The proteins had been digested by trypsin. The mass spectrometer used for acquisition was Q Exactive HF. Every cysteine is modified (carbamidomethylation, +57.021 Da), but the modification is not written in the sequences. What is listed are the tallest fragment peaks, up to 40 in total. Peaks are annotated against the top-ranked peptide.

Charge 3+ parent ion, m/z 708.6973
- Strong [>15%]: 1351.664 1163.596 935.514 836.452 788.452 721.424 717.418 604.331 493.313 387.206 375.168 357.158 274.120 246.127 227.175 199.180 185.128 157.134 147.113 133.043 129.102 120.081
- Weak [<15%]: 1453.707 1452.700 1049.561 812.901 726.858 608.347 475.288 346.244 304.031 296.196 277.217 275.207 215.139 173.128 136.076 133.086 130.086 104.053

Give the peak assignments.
{"Imm-M": 104.053, "Imm-F": 120.081, "y1-H2O": 129.102, "y1-NH3": 130.086, "Imm-C(cam)": 133.043, "y1": 147.113, "a2": 199.180, "int. IT": 215.139, "b2": 227.175, "int. IC-CO": 246.127, "int. IC": 274.120, "y2": 275.207, "y3": 346.244, "int. CIT-H2O": 357.158, "int. CIT": 375.168, "b3": 387.206, "y4": 493.313, "y6": 721.424, "y13²⁺": 726.858, "y15²⁺": 812.901, "y7": 836.452, "y8": 935.514, "y9": 1049.561, "y10": 1163.596, "y12": 1351.664, "y13": 1452.700, "y13 13C": 1453.707}

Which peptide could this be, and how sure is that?
LICITATGMNNVDLDFAKK
Assignment confidence: 0.99

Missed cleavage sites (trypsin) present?
1, namely after K18.

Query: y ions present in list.
y1, y2, y3, y4, y6, y7, y8, y9, y10, y12, y13 and y15.

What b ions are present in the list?
b2 and b3.